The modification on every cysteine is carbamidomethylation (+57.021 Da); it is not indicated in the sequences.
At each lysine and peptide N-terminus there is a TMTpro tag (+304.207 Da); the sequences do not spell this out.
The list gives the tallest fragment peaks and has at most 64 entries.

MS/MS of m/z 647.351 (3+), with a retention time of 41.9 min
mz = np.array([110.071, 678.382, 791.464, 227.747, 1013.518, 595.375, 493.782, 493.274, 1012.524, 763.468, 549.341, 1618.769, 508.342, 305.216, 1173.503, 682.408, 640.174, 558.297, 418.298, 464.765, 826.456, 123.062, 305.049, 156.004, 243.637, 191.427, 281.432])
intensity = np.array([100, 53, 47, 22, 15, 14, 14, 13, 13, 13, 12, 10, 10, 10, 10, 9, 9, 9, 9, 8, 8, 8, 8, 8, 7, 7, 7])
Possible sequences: {"LMELHGEGSSSGK": "high, 99%"}
Modifications: only the fixed ones; Formula: C70[13C]14H140N18[15N]4O27S; Theoretical neutral mass: 1939.0330 Da; Share of listed intensity explained: 70%; From protein: Small ribosomal subunit protein eS1 (RPS3A, P61247); Protein's organism: Homo sapiens; Measured neutral mass: 1939.031 Da
Fragment annotation: imm. H = 110.071 | b3 = 678.382 | b4 = 791.464 | y3 = 595.375 | b6^2 = 493.274 | y8 = 1012.524 | a4 = 763.468 | b2 = 549.341 | y2 = 508.342 | intact tag = 305.216 | y4 = 682.408 | b1 = 418.298 | b5^2 = 464.765 | y6 = 826.456

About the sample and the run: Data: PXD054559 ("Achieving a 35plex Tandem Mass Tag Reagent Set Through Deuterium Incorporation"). Source organism: Homo sapiens. The sample: material: cells. Digestion enzyme: trypsin. The experiment used HCD for fragmentation.